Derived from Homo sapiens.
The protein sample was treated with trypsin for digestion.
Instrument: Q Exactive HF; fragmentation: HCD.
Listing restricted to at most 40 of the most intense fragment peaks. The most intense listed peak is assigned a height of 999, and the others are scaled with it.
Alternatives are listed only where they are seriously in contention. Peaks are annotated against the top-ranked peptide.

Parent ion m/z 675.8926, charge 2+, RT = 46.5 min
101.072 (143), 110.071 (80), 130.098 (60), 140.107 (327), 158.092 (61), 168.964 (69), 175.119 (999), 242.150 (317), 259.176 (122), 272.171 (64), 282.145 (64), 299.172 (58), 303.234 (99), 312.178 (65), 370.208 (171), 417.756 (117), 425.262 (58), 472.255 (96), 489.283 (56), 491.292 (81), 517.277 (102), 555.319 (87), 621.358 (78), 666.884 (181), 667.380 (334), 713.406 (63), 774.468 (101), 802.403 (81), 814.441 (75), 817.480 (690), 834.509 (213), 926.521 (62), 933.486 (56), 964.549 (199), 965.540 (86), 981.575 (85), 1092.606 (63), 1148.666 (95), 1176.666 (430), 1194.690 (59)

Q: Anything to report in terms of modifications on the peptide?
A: None.

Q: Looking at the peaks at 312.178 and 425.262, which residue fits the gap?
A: The observed gap, 113.084, agrees with the residue mass of leucine or isoleucine (L/I), 113.084.

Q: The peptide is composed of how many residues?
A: 12 amino acid residues.

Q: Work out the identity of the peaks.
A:
175.119: y1 +R
312.178: y2 +H
425.262: y3 +I
834.509: y7
417.756: y7++
981.575: y8 +F
491.292: y8++
555.319: y9++ +Q
242.150: b3 +AGL
370.208: b4 +Q
517.277: b5 +F
926.521: b9
1176.666: b11 +IH
158.092: y1-NH3
621.358: y5-NH3
817.480: y7-NH3
964.549: y8-NH3
1092.606: y9-NH3
101.072: a2
489.283: a5
1148.666: a11
666.884: prec-H2O++
667.380: prec-NH3++
299.172: internal GLQ
472.255: internal QFPV
110.071: immonium H

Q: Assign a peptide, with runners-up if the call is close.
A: {"AGLQFPVGRIHR": 0.99}

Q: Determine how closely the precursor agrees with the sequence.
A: We calculate m/z 675.8913, so the error is +1.9 ppm.